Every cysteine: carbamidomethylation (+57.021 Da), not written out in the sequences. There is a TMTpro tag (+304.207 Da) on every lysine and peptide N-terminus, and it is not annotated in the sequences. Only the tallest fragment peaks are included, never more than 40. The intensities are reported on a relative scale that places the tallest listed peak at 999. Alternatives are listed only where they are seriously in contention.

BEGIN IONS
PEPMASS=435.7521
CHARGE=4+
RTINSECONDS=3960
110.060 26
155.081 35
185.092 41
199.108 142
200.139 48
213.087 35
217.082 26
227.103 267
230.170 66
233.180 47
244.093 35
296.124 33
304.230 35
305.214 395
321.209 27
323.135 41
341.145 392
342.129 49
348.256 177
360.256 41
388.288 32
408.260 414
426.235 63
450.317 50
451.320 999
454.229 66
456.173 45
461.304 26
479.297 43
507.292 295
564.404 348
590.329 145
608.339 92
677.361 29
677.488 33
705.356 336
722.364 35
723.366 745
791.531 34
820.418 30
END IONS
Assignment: MATDPENIIK
Assignment confidence: 99%
Modifications: only the fixed ones; Calculated mass: 1738.9785 Da; Share of listed intensity explained: 87%; Bond coverage: 8 of 9; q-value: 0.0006; Source protein: Synaptophysin (Syp, P07825); Order not fixed by the main ion series: M1-A2
Fragment ions: 185.09 int DP-CO, 199.11 int PE-CO, 213.09 int DP, 217.08 int TD, 227.10 int PE, 244.09 int EN, 305.21 whole tag, 323.14 int PEN-H2O, 341.15 int PEN, 342.13 int DPE, 408.26 a1, 451.32 y1, 454.23 int PENI, 456.17 int DPEN, 479.30 a2, 507.29 b2, 564.40 y2, 590.33 b3-H2O, 608.34 b3, 677.49 y3, 705.36 b4-H2O, 723.37 b4, 791.53 y4, 820.42 b5

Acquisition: The analysed material came from Rattus norvegicus. For digestion, trypsin was used. Spectrometer: Q Exactive HF.